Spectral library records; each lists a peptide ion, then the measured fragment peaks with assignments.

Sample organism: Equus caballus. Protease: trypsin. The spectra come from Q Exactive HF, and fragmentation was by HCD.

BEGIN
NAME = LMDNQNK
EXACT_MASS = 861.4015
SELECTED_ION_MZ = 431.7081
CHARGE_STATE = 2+
101.07 0.112 [immonium Q] / 102.06 0.064 / 104.05 0.091 [immonium M] / 110.07 0.227
120.08 0.075 / 129.10 0.307 [y1-H2O] / 129.11 0.060 / 130.09 0.077 [y1-NH3]
136.08 0.214 / 147.11 0.191 [y1] / 158.09 0.113 / 169.13 0.826
173.13 0.503 / 175.12 0.733 / 185.09 0.099 / 201.12 0.318
203.10 0.169 / 204.13 0.106 / 213.09 0.072 / 217.14 0.683 [a2]
228.15 0.162 / 228.18 0.463 / 230.08 0.067 / 231.10 0.173
232.14 0.238 / 240.10 0.075 / 243.11 0.069 / 246.13 0.067
249.16 0.100 / 252.10 0.079 / 261.16 0.269 [y2] / 269.12 0.181
284.16 0.391 / 285.11 0.088 / 294.12 0.242 / 301.63 0.100
302.17 0.119 / 323.15 0.128 / 354.18 0.058 / 357.66 0.079
358.14 0.078 [int. DNQ] / 360.20 0.144 / 361.03 0.138 / 371.20 0.069 [y3-H2O]
389.22 0.057 [y3] / 396.20 0.220 / 397.19 0.120 / 399.21 0.078
404.19 0.063 / 413.23 0.314 / 414.21 0.252 / 491.22 0.277
503.26 0.217 [y4] / 505.25 0.078 / 523.26 0.254 / 546.28 0.086
562.26 0.240 / 601.26 0.071 [y5-NH3] / 618.28 1.000 [y5] / 633.31 0.298
663.30 0.273 / 714.32 0.108 / 732.31 0.088 / 749.32 0.833 [y6]
END
Probability: 99%

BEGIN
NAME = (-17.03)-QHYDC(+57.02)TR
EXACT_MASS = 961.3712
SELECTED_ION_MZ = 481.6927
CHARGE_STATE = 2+
110.07 0.163 [immonium H] / 112.09 0.020 [immonium R-NH3] / 120.08 0.012 / 126.66 0.012
129.10 0.012 / 136.08 0.045 [immonium Y] / 156.08 0.222 / 158.09 0.024 [y1-NH3]
166.06 0.060 / 175.12 0.098 [y1] / 176.08 0.066 / 204.08 0.028
204.13 0.011 / 204.36 0.010 / 215.10 0.037 / 220.11 0.011
221.10 0.686 [a2] / 228.15 0.039 / 228.18 0.053 / 231.09 0.015 [b2-H2O]
237.14 0.021 / 249.10 1.000 [b2] / 251.15 0.012 / 259.14 0.016 [y2-NH3]
269.16 0.090 / 276.17 0.040 [y2] / 384.17 0.024 [a3] / 412.16 0.046 [b3]
413.17 0.052 / 419.18 0.013 / 420.18 0.020 / 421.17 0.020
426.68 0.020 / 427.18 0.103 / 432.17 0.044 / 436.20 0.136 [y3]
437.20 0.139 / 438.20 0.168 / 465.17 0.011 / 473.69 0.102
527.19 0.045 [b4] / 530.19 0.011 / 534.20 0.014 [y4-NH3] / 535.21 0.011
536.19 0.013 / 551.22 0.147 [y4] / 552.23 0.247 / 553.22 0.388
562.21 0.012 / 563.21 0.021 / 633.33 0.012 / 672.28 0.010
689.23 0.011 / 691.33 0.012 / 697.27 0.011 [y5-NH3] / 698.27 0.034
699.27 0.038 / 714.29 0.104 [y5] / 715.29 0.325 / 716.29 0.887
716.46 0.012 / 726.27 0.028 / 729.46 0.026 / 738.37 0.014
END
Probability: 99%

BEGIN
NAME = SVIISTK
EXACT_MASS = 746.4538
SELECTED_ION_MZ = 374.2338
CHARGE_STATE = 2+
84.04 0.122 / 84.08 0.244 [immonium K-NH3] / 86.10 0.847 [immonium L/I] / 87.06 0.071
101.07 0.080 / 110.07 0.075 / 112.11 0.242 / 114.09 0.056
129.10 0.371 [y1-H2O] / 130.09 0.162 [y1-NH3] / 136.08 0.088 / 147.11 0.271 [y1]
159.09 0.065 / 159.11 1.000 [a2] / 162.09 0.418 / 172.07 0.031
175.12 0.120 / 187.11 0.237 [b2] / 189.10 0.030 / 197.13 0.089
199.18 0.080 / 215.14 0.125 / 227.18 0.064 / 228.15 0.156
228.19 0.139 / 240.13 0.047 / 247.18 0.035 / 248.16 0.079 [y2]
258.15 0.048 / 275.18 0.761 / 282.15 0.039 / 299.66 0.039
300.13 0.045 / 303.17 0.228 / 304.13 0.033 / 304.16 0.037
315.17 0.032 / 318.16 0.145 / 332.19 0.099 / 335.19 0.235 [y3]
338.18 0.121 / 361.15 0.045 / 364.69 0.042 / 366.19 0.056
391.19 0.411 / 411.20 0.036 / 412.18 0.032 / 417.21 0.084
429.21 0.143 / 446.24 0.384 / 448.28 0.163 [y4] / 449.21 0.076
461.26 0.030 / 466.24 0.055 / 474.24 0.134 / 491.26 0.040
498.23 0.031 / 504.28 0.252 / 546.74 0.052 / 561.36 0.436 [y5]
592.27 0.033 / 609.31 0.121 / 618.29 0.032 / 635.31 0.131
END
Probability: 98%